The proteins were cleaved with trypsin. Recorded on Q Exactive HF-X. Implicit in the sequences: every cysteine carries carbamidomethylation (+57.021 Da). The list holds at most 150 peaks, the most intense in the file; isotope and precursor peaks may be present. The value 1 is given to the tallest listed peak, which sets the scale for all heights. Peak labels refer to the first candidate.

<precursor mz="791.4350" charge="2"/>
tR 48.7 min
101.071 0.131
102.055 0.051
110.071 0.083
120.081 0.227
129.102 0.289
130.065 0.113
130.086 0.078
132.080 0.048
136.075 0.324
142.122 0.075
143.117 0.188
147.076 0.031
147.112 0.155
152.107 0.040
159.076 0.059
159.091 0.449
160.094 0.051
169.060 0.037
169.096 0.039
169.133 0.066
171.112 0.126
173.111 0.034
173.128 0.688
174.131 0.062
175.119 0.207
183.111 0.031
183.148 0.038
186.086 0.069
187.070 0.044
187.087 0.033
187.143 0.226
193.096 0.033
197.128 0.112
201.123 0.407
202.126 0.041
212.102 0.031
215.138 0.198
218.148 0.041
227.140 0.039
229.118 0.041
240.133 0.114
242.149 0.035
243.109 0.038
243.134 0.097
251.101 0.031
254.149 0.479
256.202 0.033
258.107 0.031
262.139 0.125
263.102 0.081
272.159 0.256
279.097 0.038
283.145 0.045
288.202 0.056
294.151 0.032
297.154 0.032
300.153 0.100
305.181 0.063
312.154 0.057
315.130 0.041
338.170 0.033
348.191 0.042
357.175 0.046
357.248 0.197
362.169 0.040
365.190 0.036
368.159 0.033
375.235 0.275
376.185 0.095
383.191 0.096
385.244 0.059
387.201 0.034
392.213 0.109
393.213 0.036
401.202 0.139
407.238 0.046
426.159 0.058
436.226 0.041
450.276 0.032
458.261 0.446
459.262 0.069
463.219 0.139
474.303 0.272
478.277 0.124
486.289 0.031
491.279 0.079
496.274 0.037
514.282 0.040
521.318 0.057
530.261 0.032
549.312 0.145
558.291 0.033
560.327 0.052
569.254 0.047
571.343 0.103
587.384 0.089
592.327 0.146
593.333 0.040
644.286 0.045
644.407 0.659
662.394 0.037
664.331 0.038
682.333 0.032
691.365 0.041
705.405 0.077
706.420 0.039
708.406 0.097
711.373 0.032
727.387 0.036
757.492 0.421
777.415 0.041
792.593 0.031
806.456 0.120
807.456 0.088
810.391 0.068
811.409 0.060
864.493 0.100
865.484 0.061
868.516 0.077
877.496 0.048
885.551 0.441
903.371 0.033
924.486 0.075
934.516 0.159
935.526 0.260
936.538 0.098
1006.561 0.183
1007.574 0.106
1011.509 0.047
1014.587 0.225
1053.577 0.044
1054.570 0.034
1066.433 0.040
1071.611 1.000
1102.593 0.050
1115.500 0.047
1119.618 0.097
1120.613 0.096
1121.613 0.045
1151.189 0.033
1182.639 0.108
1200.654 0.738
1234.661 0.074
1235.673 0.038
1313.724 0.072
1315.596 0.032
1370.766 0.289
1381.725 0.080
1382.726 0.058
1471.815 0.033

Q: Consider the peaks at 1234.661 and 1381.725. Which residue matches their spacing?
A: Difference 147.064, in line with phenylalanine (F) (residue mass 147.068).

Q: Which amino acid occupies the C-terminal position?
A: K = lysine.

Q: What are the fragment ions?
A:
147.11,y1+
262.14,y2+
458.26,y4+
571.34,y5+
708.41,y6+
864.49,y8+
935.53,y9+
1006.56,y10+
560.33,y11++
1234.66,y12+
1381.73,y13+
691.37,y13++
201.12,b2+
348.19,b3+
463.22,b4+
1011.51,b10+
129.10,y1-H2O+
130.09,y1-NH3+
183.11,b2-H2O+
558.29,b5-H2O+
173.13,a2+
300.15,int. DLA
312.15,int. PVD
362.17,int. VFD
365.19,int. AGVH
376.19,int. FDL
407.24,int. GVHL
110.07,immonium H
120.08,immonium F
174.13,a2+ 13C
202.13,b2+ 13C
459.26,y4+ 13C
936.54,y9+ 13C
1235.67,y12+ 13C
1382.73,y13+ 13C

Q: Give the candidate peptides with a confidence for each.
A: {"TVFDLAAGVHLPVDK": 0.99}

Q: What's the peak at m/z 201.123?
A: m/z 201.123, ion b2+, the first 2 residues (TV), charge 1+.

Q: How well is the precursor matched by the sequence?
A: Taking 791.4354 as the calculated m/z, the error equals -0.5 ppm.

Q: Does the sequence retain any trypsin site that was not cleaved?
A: No.